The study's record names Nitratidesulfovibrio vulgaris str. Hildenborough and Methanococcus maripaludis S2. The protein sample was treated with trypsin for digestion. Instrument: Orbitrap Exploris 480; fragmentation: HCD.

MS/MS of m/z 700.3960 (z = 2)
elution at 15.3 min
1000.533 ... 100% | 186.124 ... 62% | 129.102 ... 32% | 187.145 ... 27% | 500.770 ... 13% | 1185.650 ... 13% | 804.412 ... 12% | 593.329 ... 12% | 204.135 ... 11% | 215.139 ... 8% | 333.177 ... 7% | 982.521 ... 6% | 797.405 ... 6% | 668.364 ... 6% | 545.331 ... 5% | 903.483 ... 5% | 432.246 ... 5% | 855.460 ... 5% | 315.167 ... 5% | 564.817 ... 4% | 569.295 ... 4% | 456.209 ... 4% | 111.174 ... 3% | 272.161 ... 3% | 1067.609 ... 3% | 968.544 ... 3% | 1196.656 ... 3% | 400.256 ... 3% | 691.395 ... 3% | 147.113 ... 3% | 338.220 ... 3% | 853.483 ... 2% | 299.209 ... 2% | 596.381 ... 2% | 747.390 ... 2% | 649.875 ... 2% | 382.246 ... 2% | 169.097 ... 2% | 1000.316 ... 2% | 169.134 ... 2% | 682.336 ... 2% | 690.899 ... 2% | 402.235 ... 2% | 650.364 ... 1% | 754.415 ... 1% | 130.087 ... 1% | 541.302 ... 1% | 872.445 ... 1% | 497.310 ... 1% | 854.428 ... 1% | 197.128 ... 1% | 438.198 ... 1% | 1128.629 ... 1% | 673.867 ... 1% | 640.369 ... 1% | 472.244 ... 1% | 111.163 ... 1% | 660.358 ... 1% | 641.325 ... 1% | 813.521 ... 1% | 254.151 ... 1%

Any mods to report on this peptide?
Modifications to report: none.

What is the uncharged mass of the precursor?
1398.777 Da = 2 × (m/z − 1.00728).

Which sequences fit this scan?
TIGKPVGSDIVEGK
Reliability: very high, 99%

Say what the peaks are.
y1-H2O = 129.102 | y1-NH3 = 130.087 | y1 = 147.113 | y2-H2O = 186.124 | a2 = 187.145 | b2-H2O = 197.128 | y2 = 204.135 | b2 = 215.139 | b3-H2O = 254.151 | b3 = 272.161 | internal IGK = 299.209 | y3-H2O = 315.167 | y3 = 333.177 | b4-H2O = 382.246 | b4 = 400.256 | y4 = 432.246 | internal PVGSD = 456.209 | b5 = 497.310 | y10++ = 500.770 | y5 = 545.331 | y11++ = 564.817 | internal PVGSDI = 569.295 | y12++ = 593.329 | b6 = 596.381 | y13++ = 649.875 | y6 = 660.358 | precursor-H2O++ = 691.395 | y7 = 747.390 | y8 = 804.412 | b9 = 855.460 | y9 = 903.483 | b10 = 968.544 | y10-H2O = 982.521 | y10 = 1000.533 | b11 = 1067.609 | y11 = 1128.629 | y12 = 1185.650 | b12 = 1196.656

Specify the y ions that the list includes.
y1, y2, y3, y4, y5, y6, y7, y8, y9, y10, y11, y12 and y13.